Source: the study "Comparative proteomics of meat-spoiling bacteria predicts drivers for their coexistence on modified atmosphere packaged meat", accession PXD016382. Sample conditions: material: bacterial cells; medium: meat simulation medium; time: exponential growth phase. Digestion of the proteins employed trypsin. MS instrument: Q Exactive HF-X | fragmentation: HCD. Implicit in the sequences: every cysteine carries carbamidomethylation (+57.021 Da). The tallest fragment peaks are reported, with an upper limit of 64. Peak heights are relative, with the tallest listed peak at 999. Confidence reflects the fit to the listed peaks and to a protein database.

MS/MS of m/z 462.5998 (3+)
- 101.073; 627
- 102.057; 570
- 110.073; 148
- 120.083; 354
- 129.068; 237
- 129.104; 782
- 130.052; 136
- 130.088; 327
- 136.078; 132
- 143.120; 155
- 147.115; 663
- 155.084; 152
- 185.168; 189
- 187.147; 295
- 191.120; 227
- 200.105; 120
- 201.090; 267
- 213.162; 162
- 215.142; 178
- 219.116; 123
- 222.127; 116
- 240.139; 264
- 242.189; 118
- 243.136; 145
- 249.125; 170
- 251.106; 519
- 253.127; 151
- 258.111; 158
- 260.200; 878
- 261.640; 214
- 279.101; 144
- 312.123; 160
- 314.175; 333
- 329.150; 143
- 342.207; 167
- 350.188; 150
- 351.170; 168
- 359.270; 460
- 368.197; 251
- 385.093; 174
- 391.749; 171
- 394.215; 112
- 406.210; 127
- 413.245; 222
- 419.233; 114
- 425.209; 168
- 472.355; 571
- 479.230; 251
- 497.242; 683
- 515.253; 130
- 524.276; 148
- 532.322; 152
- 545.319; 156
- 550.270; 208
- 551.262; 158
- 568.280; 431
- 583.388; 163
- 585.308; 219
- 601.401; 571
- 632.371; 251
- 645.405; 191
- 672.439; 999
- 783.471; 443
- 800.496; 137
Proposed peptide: EKQEAQAELVLK
Confidence: confident, 99%
Elemental formula: C60H104N16O21
Theoretical neutral mass: 1384.7562 Da
Error: +15.4 ppm
Bonds covered: 8 of 11
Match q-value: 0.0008
Protein: Trigger factor (tig, A0AAW9JRS1)
Species: Carnobacterium maltaromaticum
Neutral mass: 1384.778 Da
Order taken from the database: E1-E4
Peak assignments:
- 101.073: immonium Q
- 102.057: a1
- 129.104: y1-H2O
- 130.088: y1-NH3
- 147.115: y1
- 185.168: internal LV-CO
- 200.105: internal AQ
- 201.090: internal EA
- 213.162: internal LV
- 215.142: internal EL-CO
- 240.139: b2-H2O
- 242.189: y2-H2O
- 243.136: internal EL
- 249.125: b4-H2O++
- 258.111: internal QE
- 260.200: y2
- 314.175: internal AEL
- 329.150: internal QEA
- 342.207: internal ELV
- 359.270: y3
- 368.197: b3-H2O
- 391.749: y7-H2O++
- 413.245: internal AELV
- 472.355: y4
- 497.242: b4-H2O
- 515.253: b4
- 568.280: b5-H2O
- 583.388: y5-H2O
- 601.401: y5
- 672.439: y6
- 783.471: y7-NH3
- 800.496: y7